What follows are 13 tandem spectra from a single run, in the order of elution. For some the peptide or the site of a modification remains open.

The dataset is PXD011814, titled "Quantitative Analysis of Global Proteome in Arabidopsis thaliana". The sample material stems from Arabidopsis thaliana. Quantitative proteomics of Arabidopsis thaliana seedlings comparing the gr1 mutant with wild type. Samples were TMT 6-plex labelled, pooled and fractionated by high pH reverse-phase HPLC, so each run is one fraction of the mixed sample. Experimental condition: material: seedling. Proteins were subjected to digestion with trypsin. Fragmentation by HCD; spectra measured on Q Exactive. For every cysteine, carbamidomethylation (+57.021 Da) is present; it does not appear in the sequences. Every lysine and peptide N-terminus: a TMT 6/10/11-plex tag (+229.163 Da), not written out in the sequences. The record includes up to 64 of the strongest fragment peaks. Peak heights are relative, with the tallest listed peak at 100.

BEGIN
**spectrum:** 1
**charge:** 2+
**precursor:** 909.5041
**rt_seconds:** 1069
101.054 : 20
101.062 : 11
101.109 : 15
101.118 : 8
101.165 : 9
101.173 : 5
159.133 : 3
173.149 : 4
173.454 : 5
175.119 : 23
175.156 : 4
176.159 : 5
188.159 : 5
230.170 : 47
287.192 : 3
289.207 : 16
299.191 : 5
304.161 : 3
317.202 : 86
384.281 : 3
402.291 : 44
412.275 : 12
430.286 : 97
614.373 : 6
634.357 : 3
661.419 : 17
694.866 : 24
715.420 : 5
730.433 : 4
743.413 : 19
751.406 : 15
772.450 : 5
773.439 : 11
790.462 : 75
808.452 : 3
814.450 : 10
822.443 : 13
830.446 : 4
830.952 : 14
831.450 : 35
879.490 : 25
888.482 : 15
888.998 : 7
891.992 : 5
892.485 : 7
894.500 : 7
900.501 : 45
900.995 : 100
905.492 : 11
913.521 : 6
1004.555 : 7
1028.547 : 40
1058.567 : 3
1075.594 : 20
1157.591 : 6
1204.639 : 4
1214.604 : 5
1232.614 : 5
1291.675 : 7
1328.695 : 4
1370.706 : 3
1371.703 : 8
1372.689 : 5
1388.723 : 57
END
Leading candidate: SLPSEAVDEKER (confidence 99%)
Error: +0.0 ppm
Order taken from the database: none
Ion assignments: 900.995 = prec-NH3(2+), 430.286 = b2, 317.202 = b1, 790.462 = y4, 1388.723 = y10, 230.170 = whole tag, 900.501 = prec-H2O(2+), 402.291 = a2, 1028.547 = b8, 694.866 = y10(2+), 175.119 = y1, 1075.594 = y7, 743.413 = b5, 661.419 = y3, 289.207 = a1, 751.406 = y11(2+), 822.443 = b11(2+), 412.275 = b2-H2O, 905.492 = y5, 773.439 = y4-NH3, 814.450 = b6, 1371.703 = y10-NH3, 1291.675 = y9, 1004.555 = y6, 913.521 = b7, 614.373 = b4, 1157.591 = b9, 772.450 = y4-H2O, 715.420 = a5, 1204.639 = y8, 1058.567 = y7-NH3, 304.161 = y2, 1370.706 = y10-H2O

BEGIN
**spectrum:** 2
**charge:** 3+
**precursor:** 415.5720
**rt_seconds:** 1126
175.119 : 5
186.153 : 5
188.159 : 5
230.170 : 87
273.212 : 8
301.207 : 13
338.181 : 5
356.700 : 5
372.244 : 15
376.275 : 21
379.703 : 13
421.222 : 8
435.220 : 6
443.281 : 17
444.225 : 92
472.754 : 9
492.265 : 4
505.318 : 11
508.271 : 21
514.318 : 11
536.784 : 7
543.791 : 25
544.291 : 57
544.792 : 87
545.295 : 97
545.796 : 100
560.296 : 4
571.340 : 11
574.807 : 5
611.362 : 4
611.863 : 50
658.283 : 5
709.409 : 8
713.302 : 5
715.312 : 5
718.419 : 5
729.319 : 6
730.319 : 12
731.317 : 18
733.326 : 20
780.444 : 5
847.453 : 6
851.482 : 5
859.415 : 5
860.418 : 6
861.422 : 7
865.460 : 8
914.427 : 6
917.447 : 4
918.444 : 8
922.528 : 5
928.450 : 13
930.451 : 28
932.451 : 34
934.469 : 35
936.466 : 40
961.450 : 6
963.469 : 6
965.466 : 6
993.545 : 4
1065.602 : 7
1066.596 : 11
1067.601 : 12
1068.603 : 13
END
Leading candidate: AAAAGFEK, carrying a sodium ion in place of a proton (+21.982 Da) at an undetermined site (confidence 40%); something unlisted (confidence 60%)
Ion assignments: 230.170 = whole tag, 376.275 = y1, 443.281 = b3, 372.244 = b2, 301.207 = b1, 514.318 = b4, 571.340 = b5, 472.754 = y7(2+), 273.212 = a1

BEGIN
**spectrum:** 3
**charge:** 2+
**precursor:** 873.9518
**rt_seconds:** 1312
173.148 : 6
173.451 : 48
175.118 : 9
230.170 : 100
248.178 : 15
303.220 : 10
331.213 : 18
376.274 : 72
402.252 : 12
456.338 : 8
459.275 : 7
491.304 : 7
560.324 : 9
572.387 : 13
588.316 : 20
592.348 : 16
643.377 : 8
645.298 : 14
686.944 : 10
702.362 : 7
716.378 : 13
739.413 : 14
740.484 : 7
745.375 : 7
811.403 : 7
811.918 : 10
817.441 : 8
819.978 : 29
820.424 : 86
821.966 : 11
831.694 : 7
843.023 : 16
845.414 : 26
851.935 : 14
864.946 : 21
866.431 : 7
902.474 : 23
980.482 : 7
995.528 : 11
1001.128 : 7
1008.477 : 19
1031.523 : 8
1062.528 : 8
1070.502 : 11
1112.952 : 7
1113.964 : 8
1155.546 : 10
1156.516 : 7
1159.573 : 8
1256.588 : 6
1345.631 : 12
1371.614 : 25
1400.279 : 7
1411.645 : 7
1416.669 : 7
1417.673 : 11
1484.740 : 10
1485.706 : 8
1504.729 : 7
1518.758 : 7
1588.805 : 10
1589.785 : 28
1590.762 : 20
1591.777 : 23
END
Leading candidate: TAGEQEYFTDK (confidence 99%)
Error: +0.7 ppm
Order taken from the database: none
Ion assignments: 230.170 = whole tag, 376.274 = y1, 845.414 = b6, 1371.614 = b10, 902.474 = y5, 864.946 = prec-H2O(2+), 588.316 = b4, 1008.477 = b7, 331.213 = b1, 592.348 = y3, 739.413 = y4, 716.378 = b5, 402.252 = b2, 1345.631 = y9, 1417.673 = y10+i, 1155.546 = b8, 303.220 = a1, 560.324 = a4, 1159.573 = y7, 1031.523 = y6, 491.304 = y2, 980.482 = a7, 459.275 = b3, 1416.669 = y10, 1256.588 = b9

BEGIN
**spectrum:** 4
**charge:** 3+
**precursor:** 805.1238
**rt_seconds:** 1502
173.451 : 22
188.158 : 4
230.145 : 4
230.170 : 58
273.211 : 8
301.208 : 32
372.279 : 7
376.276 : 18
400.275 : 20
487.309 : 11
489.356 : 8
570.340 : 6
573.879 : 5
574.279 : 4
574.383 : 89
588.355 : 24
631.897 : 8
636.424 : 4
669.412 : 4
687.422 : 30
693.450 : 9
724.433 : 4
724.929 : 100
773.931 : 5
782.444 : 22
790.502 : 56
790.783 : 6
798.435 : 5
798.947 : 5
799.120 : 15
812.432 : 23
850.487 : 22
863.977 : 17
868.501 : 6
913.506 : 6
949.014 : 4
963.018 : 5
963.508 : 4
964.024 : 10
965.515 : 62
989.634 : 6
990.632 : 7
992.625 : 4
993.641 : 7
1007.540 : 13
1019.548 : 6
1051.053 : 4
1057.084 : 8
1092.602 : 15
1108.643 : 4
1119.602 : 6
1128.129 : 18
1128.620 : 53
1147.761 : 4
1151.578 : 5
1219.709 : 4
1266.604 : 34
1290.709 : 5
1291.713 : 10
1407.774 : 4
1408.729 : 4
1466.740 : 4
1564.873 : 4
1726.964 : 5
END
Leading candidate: AVSTVYN(deam)GEDKPGFLK (confidence 99%)
Error: -0.6 ppm
Order taken from the database: G8-E9
Ion assignments: 724.929 = y9(2+), 574.383 = y6(2+), 965.515 = b7, 230.170 = whole tag, 790.502 = y5, 1266.604 = b10, 301.208 = b1, 687.422 = b5, 588.355 = b4, 812.432 = b11(2+), 850.487 = b6, 782.444 = y10(2+), 400.275 = b2, 376.276 = y1, 863.977 = y11(2+), 799.120 = prec-H2O(3+), 1007.540 = y14(2+), 487.309 = b3, 964.024 = y13(2+), 693.450 = y4, 489.356 = y2, 631.897 = y7(2+), 273.211 = a1, 1057.084 = y15(2+), 372.279 = a2, 913.506 = y12(2+), 1019.548 = b15(2+), 570.340 = b4-H2O, 1151.578 = b9, 773.931 = y10-NH3(2+), 1147.761 = y6, 636.424 = y3, 669.412 = b5-H2O

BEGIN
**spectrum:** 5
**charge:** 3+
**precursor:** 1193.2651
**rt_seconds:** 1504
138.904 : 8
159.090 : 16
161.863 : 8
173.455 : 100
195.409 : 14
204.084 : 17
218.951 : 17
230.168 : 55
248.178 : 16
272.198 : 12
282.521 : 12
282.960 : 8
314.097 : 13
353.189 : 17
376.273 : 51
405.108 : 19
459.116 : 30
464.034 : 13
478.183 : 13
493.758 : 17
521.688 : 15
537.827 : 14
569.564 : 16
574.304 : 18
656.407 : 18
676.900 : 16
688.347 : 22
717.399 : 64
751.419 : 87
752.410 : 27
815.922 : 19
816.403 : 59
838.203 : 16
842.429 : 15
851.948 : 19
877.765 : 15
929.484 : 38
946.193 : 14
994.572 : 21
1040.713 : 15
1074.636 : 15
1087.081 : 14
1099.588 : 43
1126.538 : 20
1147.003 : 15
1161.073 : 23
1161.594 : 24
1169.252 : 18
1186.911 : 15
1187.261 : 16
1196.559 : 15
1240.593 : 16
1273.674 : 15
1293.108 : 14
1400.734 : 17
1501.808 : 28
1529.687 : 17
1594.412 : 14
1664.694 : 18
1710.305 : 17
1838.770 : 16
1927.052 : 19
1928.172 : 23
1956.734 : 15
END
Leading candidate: ESQGGQIGLSVDCEWAEPNSEKPEDK with an M+1 precursor (confidence 90%)
Order taken from the database: E1-Q3, G8-L9, S10-D12, C13-A16, P18-E21, P23-D25
Ion assignments: 751.419 = y9(2+), 717.399 = y4, 816.403 = b6, 230.168 = whole tag, 376.273 = y1, 1099.588 = b9, 929.484 = b7, 1501.808 = y9, 688.347 = b5, 405.108 = int. DCE, 815.922 = y10(2+), 574.304 = b3, 1400.734 = b12, 1187.261 = prec-NH3(3+), 159.090 = imm W, 1273.674 = y7-NH3, 1186.911 = prec-H2O(3+), 1074.636 = y5, 537.827 = y5(2+)

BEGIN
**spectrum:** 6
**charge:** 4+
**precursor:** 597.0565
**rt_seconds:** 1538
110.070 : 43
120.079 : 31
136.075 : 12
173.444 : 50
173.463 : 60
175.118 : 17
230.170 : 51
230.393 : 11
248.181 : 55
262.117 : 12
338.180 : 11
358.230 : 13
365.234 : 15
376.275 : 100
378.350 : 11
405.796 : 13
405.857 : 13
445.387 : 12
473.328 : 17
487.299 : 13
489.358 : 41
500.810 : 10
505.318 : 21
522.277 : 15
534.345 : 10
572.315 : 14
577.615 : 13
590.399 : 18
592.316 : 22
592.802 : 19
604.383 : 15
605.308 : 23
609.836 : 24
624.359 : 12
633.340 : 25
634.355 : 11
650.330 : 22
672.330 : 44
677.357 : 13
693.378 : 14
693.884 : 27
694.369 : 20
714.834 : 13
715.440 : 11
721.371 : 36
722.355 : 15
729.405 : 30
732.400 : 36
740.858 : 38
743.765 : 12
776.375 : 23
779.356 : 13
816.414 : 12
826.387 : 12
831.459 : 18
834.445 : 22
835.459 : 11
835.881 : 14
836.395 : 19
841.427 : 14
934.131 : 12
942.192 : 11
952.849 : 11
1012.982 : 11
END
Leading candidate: unknown

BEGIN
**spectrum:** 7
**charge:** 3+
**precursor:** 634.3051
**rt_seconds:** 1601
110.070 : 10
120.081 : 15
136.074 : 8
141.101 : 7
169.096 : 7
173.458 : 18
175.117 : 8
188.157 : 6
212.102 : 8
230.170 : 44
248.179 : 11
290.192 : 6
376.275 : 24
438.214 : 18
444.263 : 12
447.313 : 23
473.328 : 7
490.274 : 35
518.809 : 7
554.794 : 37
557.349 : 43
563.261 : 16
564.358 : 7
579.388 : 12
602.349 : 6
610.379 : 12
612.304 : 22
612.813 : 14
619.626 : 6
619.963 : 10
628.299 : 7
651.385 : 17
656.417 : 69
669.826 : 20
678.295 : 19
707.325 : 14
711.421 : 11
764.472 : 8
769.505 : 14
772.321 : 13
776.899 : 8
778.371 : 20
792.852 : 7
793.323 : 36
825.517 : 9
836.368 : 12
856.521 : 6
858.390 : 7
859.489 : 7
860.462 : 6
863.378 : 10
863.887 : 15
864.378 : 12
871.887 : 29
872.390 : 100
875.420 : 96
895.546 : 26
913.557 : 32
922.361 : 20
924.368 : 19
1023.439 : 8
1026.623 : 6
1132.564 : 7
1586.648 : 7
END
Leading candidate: no confident match

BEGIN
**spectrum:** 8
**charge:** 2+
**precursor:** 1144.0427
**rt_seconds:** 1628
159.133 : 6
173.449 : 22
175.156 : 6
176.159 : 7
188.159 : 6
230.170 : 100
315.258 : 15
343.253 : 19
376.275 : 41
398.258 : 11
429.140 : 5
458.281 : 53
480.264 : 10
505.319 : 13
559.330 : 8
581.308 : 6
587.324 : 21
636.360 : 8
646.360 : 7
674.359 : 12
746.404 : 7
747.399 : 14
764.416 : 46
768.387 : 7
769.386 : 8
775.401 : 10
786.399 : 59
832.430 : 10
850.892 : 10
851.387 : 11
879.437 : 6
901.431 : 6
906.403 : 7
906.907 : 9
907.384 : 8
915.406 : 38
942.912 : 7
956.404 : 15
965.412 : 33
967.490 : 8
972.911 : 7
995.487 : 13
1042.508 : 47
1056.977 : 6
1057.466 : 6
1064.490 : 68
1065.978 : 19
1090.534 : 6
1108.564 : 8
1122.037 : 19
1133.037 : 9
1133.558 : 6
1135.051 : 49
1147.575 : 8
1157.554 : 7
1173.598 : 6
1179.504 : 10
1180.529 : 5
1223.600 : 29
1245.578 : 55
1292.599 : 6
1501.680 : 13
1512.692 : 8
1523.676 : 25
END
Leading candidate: LDESTGYIDYDQMEK with a sodium ion in place of a proton (+21.982 Da) (unlocalised) (confidence 90%)
Ion assignments: 230.170 = whole tag, 1245.578 = b9, 458.281 = b2, 1135.051 = prec-H2O(2+), 1042.508 = y6, 764.416 = y4, 376.275 = y1, 915.406 = y13(2+), 1523.676 = b11, 587.324 = b3, 343.253 = b1, 315.258 = a1, 747.399 = y4-NH3, 505.319 = y2, 995.487 = b7, 674.359 = b4, 851.387 = y12(2+)+i, 1179.504 = y7, 775.401 = b5, 832.430 = b6, 850.892 = y12(2+), 906.907 = y13-NH3(2+), 1108.564 = b8, 636.360 = y3, 1512.692 = y10, 967.490 = a7, 559.330 = a3, 746.404 = y4-H2O, 646.360 = a4, 972.911 = y14(2+), 906.403 = y13-H2O(2+), 879.437 = y5, 1292.599 = y8

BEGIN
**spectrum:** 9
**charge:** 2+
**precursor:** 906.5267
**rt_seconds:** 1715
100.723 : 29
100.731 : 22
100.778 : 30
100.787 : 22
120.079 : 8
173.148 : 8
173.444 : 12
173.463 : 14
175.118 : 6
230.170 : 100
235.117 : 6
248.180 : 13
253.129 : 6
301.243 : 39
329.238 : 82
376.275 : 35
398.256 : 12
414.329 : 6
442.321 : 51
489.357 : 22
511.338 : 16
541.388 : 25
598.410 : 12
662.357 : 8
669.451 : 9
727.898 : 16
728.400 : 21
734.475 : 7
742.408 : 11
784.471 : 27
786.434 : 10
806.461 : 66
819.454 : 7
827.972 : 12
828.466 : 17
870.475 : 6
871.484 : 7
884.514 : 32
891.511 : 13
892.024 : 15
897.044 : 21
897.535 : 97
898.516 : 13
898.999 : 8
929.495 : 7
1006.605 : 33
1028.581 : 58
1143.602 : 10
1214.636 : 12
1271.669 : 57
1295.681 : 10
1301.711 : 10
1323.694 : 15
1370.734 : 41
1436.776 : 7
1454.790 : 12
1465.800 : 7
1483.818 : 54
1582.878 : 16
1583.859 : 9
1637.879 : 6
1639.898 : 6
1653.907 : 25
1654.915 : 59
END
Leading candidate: VIVGADSLSTELK plus a sodium ion in place of a proton (+21.982 Da), site not determined (confidence 90%)
Ion assignments: 230.170 = whole tag, 897.535 = prec-H2O(2+), 329.238 = b1, 1028.581 = y7, 1271.669 = y10, 1483.818 = y12, 442.321 = b2, 1370.734 = y11, 301.243 = a1, 376.275 = y1, 784.471 = b6, 541.388 = b3, 489.357 = y2, 828.466 = y5, 1323.694 = b11, 1214.636 = y9, 598.410 = b4, 742.408 = y12(2+), 1143.602 = y8, 669.451 = b5, 1465.800 = y12-H2O, 1436.776 = b12, 414.329 = a2

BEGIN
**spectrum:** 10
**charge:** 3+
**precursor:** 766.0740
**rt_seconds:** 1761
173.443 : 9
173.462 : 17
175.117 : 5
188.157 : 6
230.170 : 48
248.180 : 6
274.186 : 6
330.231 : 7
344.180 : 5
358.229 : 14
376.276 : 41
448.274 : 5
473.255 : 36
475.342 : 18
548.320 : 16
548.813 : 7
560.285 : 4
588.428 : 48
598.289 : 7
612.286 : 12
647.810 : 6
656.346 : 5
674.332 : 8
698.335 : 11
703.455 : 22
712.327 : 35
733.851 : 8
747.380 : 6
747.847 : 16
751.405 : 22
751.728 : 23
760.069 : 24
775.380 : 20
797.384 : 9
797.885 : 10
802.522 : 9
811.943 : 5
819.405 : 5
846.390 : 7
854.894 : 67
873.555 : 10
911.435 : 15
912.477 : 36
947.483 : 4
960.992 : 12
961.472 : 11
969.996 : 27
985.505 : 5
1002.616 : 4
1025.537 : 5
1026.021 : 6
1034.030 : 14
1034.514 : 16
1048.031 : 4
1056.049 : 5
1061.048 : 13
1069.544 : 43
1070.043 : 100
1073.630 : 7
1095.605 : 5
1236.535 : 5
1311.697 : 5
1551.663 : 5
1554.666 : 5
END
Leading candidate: QDSNTPLSEAEAVDLVK + a sodium ion in place of a proton (+21.982 Da) (site open) (confidence 90%)
Ion assignments: 230.170 = whole tag, 588.428 = y3, 376.276 = y1, 912.477 = y15(2+), 473.255 = b2, 969.996 = y16(2+), 760.069 = prec-H2O(3+), 703.455 = y4, 775.380 = b5, 475.342 = y2, 358.229 = b1, 960.992 = y16-H2O(2+), 961.472 = y16-NH3(2+), 873.555 = y6, 802.522 = y5, 674.332 = b4, 330.231 = a1, 1073.630 = y8, 747.380 = a5, 1311.697 = y10, 811.943 = y13(2+), 656.346 = y10(2+), 985.505 = b7, 560.285 = b3, 1002.616 = y7

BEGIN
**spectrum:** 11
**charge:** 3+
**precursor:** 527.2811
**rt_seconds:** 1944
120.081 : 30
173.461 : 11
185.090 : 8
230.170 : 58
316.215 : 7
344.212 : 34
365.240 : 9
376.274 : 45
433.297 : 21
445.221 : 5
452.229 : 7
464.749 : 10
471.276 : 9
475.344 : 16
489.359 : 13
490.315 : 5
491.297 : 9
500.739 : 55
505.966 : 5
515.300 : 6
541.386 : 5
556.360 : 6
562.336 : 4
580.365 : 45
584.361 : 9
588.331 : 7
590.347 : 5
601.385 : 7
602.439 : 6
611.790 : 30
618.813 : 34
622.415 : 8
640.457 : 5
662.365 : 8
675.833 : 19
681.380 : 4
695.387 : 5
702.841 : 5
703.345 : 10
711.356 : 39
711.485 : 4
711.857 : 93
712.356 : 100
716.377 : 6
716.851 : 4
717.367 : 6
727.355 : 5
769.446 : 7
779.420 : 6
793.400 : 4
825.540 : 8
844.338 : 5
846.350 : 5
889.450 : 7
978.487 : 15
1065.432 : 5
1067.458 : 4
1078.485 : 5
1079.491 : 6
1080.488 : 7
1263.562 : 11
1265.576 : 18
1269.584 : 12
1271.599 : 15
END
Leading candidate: NPFQFDFGK plus a sodium ion in place of a proton (+21.982 Da), site not determined (confidence 90%)
Ion assignments: 230.170 = whole tag, 580.365 = y3, 376.274 = y1, 618.813 = y8(2+), 344.212 = b1, 120.081 = imm F, 433.297 = y2, 316.215 = a1, 588.331 = b3, 717.367 = y4

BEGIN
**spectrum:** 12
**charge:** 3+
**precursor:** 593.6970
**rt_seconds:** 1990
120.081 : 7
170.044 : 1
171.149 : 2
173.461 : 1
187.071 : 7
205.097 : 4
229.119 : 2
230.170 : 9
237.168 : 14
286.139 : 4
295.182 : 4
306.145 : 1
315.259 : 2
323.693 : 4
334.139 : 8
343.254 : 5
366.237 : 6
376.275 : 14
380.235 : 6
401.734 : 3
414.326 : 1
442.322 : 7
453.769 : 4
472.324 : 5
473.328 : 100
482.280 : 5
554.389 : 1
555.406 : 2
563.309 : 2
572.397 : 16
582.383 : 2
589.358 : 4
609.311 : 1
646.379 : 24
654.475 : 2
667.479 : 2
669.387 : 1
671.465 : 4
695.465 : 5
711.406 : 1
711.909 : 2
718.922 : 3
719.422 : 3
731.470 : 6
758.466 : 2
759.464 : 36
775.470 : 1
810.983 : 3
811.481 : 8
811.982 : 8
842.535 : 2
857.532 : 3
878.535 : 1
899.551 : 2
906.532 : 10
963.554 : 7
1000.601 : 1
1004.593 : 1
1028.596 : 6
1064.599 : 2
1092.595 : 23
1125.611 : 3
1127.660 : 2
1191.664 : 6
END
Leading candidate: LVLVRSYGLAGFVR (confidence 25%); something unlisted (confidence 75%)
Ion assignments: 230.170 = whole tag, 120.081 = imm F, 442.322 = b2, 343.254 = b1, 1125.611 = y10, 719.422 = y7, 718.922 = y13(2+), 315.259 = a1, 563.309 = y10(2+), 654.475 = b4, 555.406 = b3, 414.326 = a2, 669.387 = y12(2+)

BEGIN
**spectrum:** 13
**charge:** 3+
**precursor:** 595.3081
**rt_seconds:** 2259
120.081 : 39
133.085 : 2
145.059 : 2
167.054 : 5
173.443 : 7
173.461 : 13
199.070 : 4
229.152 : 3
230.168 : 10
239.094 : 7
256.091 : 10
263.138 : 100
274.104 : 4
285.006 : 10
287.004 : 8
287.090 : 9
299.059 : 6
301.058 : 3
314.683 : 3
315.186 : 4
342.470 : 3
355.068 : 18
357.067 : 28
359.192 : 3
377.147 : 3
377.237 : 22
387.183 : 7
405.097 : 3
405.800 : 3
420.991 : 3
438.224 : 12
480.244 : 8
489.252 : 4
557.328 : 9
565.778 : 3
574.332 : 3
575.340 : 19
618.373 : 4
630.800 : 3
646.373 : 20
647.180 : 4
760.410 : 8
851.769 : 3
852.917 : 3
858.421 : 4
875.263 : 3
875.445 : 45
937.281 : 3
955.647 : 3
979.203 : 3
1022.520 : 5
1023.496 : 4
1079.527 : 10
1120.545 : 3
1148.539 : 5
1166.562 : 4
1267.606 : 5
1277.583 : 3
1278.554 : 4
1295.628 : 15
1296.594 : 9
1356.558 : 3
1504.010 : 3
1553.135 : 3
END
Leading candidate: FPTANDFGSEIIPF (confidence 99%)
Error: -0.4 ppm
Order taken from the database: P2-T3, P13-F14
Ion assignments: 263.138 = y2, 875.445 = b6, 120.081 = imm F, 377.237 = b1, 646.373 = b4, 575.340 = b3, 1295.628 = b10, 1079.527 = b8, 230.168 = whole tag, 256.091 = int. GSE-H2O, 557.328 = b3-H2O, 760.410 = b5, 387.183 = int. GSEI, 1148.539 = b9-H2O, 1022.520 = b7, 1267.606 = a10, 1166.562 = b9, 858.421 = b6-NH3, 274.104 = int. GSE, 1277.583 = b10-H2O, 1120.545 = y10-H2O, 377.147 = int. NDF, 145.059 = int. GS